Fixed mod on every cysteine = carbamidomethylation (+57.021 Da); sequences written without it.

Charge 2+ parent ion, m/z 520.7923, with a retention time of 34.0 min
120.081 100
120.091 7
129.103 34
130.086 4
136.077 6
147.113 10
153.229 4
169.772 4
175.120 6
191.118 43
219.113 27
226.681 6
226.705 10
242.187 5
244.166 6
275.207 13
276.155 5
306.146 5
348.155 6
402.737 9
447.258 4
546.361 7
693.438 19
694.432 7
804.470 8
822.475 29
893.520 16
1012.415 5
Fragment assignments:
- 120.08: immonium F
- 191.12: a2
- 129.10: y1-H2O
- 822.48: y7
- 219.11: b2
- 693.44: y6
- 893.52: y8
- 275.21: y2
- 147.11: y1
- 402.74: y7-H2O 2+
- 804.47: y7-H2O
- 546.36: y5
- 348.16: b3
- 306.15: FGT internal
- 242.19: LK internal
- 447.26: y8 2+
- 130.09: y1-NH3
Best match: FAEFGTLKK 99%
Mods: none
Theoretical neutral mass: 1039.5702 Da
Protein match: THO complex subunit 4 (ALYREF, Q86V81)
Protein positions: 126-134
Organism: Homo sapiens
Precursor neutral mass: 1039.570 Da
Order taken from the database: G5-L7

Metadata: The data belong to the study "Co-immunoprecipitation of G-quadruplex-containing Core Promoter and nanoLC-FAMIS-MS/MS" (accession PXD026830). The sample analysed here came from Homo sapiens. Sample details: strain: HEK293T; material: nuclear extract; extract: pull-down with biotinylated G4-containing core promoter DNA; treatment: vehicle (DMSO). Peptides were generated by digestion with trypsin. These are HCD spectra acquired on Orbitrap Exploris 480.